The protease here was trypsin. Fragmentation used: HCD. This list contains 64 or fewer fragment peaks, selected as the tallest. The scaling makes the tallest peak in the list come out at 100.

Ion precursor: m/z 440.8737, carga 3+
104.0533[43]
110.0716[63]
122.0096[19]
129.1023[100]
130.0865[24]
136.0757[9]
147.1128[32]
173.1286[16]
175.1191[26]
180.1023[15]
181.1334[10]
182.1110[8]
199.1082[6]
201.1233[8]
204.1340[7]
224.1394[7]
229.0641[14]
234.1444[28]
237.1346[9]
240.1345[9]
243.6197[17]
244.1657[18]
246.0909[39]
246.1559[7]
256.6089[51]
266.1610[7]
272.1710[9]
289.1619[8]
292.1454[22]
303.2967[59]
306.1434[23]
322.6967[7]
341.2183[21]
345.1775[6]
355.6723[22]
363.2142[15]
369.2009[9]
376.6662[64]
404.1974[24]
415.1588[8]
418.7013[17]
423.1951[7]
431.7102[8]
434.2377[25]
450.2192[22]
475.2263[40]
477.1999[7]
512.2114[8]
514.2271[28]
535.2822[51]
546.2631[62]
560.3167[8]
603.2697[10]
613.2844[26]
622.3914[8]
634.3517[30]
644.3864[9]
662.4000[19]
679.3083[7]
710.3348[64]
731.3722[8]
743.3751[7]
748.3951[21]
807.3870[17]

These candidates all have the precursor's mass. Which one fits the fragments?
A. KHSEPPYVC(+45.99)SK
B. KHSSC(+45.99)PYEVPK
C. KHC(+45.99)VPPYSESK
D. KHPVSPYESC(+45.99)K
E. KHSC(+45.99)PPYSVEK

KHC(+45.99)VPPYSESK, labeled C.

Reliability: very strong
Fragment ions:
y1+: 147.1128
y2+: 234.1444
y4+: 450.2192
y5+: 613.2844
y6+: 710.3348
y6++: 355.6723
y7+: 807.3870
y7++: 404.1974
b2+: 266.1610
b3+: 415.1588
b4+: 514.2271
b5++: 306.1434
y1-H2O+: 129.1023
y1-NH3+: 130.0865
y3-H2O+: 345.1775
internal-PYSE: 477.1999
imm(H): 110.0716
imm(Y): 136.0757
Looks chimeric with: KPHVVTIAGENR, 3+, precursor 440.92. Ions: y1+ 175.1191, y2+ 289.1619, b3+ 363.2142, y4+ 475.2263, y5+ 546.2631, b6+ 662.4000